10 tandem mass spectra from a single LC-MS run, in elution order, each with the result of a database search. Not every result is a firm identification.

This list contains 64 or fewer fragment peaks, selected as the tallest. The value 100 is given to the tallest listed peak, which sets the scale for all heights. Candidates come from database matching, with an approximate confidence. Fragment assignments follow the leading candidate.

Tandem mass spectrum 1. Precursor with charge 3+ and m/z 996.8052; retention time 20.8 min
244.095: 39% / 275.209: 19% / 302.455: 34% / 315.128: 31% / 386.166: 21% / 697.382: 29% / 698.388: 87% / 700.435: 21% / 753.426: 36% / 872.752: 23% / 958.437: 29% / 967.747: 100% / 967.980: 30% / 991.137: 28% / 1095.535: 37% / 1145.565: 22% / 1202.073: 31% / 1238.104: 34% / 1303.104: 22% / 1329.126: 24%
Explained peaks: no ion series assigned
Call: not identified
Measured neutral mass: 2987.394 Da

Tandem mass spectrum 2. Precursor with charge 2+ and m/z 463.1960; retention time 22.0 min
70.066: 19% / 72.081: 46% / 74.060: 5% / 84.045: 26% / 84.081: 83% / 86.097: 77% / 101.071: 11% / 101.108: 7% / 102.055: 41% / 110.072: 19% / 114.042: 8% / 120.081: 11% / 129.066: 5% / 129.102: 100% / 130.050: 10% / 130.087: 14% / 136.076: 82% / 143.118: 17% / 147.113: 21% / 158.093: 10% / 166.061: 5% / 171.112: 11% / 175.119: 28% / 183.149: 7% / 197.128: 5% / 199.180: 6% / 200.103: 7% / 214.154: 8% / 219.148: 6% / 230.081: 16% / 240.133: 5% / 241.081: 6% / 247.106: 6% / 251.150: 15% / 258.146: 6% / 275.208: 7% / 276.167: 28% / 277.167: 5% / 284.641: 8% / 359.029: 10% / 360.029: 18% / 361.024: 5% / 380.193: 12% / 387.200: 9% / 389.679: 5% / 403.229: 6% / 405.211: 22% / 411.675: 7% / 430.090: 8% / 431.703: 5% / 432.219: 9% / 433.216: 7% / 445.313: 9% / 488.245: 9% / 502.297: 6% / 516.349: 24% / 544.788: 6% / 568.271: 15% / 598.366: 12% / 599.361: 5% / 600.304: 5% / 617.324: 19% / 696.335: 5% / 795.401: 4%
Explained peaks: no ion series assigned
Call: no peptide assigned
Measured neutral mass: 924.377 Da

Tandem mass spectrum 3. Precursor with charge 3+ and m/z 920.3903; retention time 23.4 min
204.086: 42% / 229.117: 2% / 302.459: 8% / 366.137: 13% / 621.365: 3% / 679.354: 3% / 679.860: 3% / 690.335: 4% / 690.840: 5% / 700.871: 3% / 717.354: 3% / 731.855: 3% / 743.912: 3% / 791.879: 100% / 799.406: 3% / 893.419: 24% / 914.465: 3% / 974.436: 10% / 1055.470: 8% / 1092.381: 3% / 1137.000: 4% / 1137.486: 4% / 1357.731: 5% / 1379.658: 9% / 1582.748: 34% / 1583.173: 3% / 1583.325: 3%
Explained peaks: no ion series assigned
Call: unknown
Measured neutral mass: 2758.149 Da

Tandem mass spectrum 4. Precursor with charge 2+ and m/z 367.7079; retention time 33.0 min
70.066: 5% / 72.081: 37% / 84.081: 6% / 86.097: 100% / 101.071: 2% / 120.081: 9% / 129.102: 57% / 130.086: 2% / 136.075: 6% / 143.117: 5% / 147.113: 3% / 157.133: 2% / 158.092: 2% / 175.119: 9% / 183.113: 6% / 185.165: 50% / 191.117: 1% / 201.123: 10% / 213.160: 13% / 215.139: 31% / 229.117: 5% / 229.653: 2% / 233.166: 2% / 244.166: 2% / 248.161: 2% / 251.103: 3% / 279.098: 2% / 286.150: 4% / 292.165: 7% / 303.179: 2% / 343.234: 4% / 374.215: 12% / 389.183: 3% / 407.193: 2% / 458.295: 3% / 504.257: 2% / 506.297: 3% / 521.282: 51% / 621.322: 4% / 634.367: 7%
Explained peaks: no ion series assigned
Call: unknown
Measured neutral mass: 733.401 Da

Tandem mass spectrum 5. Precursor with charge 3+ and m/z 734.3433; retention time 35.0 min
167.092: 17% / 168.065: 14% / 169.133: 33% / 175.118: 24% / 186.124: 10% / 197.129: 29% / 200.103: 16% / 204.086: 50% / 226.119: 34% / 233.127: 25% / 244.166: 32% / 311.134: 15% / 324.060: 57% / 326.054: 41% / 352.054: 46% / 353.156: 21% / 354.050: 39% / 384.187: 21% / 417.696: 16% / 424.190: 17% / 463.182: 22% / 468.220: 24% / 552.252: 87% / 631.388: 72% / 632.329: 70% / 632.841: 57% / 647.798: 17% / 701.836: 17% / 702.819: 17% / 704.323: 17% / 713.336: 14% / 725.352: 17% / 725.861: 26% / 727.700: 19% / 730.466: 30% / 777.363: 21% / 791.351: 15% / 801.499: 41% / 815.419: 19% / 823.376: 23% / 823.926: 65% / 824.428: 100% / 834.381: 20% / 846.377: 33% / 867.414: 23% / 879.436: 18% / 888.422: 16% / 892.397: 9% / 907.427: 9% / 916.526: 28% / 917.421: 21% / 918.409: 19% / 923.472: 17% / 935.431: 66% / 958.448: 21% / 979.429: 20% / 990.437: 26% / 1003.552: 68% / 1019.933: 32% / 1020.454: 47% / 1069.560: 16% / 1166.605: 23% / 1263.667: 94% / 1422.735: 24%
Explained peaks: no ion series assigned
Call: no peptide assigned
Measured neutral mass: 2200.008 Da

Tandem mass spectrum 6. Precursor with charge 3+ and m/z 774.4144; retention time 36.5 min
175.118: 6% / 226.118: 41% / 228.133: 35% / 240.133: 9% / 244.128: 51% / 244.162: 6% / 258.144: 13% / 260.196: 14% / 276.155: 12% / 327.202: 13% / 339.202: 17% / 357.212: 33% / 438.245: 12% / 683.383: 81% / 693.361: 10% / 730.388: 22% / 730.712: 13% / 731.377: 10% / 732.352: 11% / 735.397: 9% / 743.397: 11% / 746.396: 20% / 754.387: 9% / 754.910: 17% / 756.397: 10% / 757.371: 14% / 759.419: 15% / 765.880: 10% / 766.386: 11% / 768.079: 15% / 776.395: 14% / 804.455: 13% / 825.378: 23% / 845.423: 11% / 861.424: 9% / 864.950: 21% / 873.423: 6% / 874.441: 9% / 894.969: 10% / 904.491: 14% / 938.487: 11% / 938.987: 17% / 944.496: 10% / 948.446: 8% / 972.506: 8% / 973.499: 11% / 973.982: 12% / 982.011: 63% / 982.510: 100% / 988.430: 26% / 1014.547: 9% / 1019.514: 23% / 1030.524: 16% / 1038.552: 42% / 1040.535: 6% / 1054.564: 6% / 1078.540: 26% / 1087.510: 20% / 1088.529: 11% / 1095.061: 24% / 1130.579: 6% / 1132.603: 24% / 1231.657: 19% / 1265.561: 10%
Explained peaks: no ion series assigned
Call: none found
Measured neutral mass: 2320.221 Da

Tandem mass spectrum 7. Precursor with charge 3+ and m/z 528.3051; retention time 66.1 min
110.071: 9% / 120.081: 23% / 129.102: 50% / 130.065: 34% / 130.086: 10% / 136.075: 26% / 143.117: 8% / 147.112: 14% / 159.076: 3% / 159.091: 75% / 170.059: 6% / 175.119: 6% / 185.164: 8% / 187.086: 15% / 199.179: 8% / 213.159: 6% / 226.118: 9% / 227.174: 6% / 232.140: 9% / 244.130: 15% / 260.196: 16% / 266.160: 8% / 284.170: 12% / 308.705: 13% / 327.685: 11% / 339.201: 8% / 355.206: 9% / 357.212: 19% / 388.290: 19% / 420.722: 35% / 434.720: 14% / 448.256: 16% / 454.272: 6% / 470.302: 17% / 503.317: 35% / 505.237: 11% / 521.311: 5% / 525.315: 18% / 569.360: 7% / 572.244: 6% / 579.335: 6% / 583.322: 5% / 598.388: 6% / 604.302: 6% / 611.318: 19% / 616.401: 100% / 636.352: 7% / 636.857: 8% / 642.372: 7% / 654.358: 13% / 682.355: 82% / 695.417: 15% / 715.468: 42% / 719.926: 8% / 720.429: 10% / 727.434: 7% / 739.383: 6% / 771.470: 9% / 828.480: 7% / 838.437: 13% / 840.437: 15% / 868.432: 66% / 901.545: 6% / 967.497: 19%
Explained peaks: no ion series assigned
Call: unknown
Measured neutral mass: 1581.893 Da

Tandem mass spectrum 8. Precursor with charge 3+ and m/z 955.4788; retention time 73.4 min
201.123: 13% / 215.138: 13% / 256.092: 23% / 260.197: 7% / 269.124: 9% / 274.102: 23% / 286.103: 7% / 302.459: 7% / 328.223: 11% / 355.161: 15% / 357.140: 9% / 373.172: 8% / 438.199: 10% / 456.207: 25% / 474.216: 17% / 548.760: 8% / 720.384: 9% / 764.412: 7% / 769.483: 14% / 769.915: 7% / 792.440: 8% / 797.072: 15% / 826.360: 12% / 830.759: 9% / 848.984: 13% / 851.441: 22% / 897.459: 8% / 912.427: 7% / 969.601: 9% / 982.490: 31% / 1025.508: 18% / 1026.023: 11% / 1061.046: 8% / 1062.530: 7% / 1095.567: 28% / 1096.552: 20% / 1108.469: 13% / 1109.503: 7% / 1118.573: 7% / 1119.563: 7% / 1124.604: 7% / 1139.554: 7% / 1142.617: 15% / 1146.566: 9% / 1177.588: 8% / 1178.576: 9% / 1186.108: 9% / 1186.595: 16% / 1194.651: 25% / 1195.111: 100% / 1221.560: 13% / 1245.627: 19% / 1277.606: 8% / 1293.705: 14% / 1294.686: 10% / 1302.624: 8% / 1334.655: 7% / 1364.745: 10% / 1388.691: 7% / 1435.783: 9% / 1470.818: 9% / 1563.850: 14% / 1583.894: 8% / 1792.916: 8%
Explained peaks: no ion series assigned
Call: no peptide assigned
Measured neutral mass: 2863.415 Da

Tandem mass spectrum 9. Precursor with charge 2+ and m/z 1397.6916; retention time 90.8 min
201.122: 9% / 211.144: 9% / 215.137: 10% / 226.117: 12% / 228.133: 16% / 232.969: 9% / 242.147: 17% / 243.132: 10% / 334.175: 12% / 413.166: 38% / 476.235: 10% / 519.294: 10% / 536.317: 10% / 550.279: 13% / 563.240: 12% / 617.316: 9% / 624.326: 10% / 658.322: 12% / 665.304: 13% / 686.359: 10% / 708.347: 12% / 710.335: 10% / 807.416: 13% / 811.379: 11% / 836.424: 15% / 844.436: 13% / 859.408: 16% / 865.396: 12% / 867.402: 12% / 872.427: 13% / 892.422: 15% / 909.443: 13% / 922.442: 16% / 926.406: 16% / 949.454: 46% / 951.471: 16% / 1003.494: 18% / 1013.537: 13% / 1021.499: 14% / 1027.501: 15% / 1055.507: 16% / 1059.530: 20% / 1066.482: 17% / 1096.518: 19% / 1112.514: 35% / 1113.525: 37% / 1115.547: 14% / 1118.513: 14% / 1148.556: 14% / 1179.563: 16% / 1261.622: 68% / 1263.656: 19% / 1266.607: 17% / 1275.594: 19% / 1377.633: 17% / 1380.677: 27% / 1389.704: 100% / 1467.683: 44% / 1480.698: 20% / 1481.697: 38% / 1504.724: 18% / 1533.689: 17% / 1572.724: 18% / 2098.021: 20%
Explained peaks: no ion series assigned
Call: unidentified
Measured neutral mass: 2793.369 Da

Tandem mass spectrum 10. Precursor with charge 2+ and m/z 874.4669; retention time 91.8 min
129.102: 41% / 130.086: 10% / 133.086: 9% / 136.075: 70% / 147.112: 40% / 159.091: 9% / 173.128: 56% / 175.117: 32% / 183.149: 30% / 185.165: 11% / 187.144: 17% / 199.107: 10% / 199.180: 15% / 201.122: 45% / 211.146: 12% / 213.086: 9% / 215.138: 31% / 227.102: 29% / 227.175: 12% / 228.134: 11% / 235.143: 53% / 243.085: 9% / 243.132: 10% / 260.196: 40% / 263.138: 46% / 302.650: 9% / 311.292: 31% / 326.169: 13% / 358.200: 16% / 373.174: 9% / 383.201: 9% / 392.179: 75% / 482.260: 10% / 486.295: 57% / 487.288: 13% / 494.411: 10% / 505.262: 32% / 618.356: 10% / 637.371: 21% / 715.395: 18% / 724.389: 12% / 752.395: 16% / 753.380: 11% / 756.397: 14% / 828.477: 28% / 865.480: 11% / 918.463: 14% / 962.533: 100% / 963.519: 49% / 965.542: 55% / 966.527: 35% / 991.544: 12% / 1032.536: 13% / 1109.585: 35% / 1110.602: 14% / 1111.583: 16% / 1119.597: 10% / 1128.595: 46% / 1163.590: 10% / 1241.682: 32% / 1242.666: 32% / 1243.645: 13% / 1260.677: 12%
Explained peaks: no ion series assigned
Call: none found
Measured neutral mass: 1746.919 Da
Some peaks fit a peptide that may have been co-isolated: VYEILYHLTQPEIK/2 at m/z 873.47, with y1 147.112, y2 260.196, b2 263.138, b3 392.179, y4 486.295, b4 505.262, y6 715.395, y7 828.477, y8 965.542, y10 1241.682

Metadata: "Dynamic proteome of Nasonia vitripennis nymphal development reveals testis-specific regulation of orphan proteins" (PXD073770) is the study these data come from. Origin (species): Nasonia vitripennis. Digestion was done with trypsin. Acquired on Q Exactive HF.